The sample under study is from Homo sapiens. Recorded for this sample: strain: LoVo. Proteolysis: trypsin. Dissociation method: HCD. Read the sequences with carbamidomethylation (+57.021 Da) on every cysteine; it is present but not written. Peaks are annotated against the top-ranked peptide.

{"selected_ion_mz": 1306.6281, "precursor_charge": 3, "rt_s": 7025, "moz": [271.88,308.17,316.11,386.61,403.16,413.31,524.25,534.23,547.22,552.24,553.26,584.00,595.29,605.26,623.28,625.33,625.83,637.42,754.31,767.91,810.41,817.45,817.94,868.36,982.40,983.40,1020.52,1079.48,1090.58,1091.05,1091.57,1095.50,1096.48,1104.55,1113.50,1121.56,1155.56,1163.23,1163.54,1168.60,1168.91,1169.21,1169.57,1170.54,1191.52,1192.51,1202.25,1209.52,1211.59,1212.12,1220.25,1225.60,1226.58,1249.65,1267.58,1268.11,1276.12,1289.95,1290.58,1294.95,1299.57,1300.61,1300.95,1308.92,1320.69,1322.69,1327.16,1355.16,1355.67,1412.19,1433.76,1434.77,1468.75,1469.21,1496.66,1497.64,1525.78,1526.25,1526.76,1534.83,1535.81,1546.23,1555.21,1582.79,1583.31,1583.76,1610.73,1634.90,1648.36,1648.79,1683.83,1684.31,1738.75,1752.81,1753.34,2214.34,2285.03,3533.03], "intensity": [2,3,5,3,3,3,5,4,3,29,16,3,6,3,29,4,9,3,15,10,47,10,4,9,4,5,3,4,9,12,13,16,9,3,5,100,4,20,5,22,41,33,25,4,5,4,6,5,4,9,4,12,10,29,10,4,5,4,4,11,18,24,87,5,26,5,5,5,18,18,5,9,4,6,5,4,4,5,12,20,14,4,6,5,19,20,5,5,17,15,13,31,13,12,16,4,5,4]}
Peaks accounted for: 308.17 (int(AVH)); 316.11 (b3); 403.16 (int(CLE)); 524.25 (a5); 534.23 (b5-H2O); 552.24 (b5); 595.29 (a6); 605.26 (b11++); 623.28 (b6); 625.33 (y10++); 754.31 (b7); 767.91 (y13++); 810.41 (y6); 817.45 (y14++); 868.36 (b8); 982.40 (b9); 983.40 (b9 isotope); 1095.50 (b10); 1104.55 (y9-NH3); 1121.56 (y9); 1191.52 (b11-H2O); 1192.51 (b22++); 1209.52 (b11); 1249.65 (y10); 1276.12 (y22++); 1290.58 (b24-H2O++); 1299.57 (b24++); 1300.61 (precursor-H2O+++); 1300.95 (precursor-NH3+++); 1320.69 (y11); 1355.16 (y24++); 1412.19 (y25++); 1433.76 (y12); 1468.75 (y26++); 1496.66 (b14); 1525.78 (y27++); 1534.83 (y13); 1546.23 (b29-NH3++); 1582.79 (y28++); 1683.83 (y30++); 1738.75 (b16)
Peptide call: EDAVHAMNNLNGTELEGSCLEVTLAKPVDKEQYSR
Estimated probability: 0.99
Mods: only the fixed ones
Precursor error: +1.4 ppm
Organism: Homo sapiens
Neutral mass: 3916.862 Da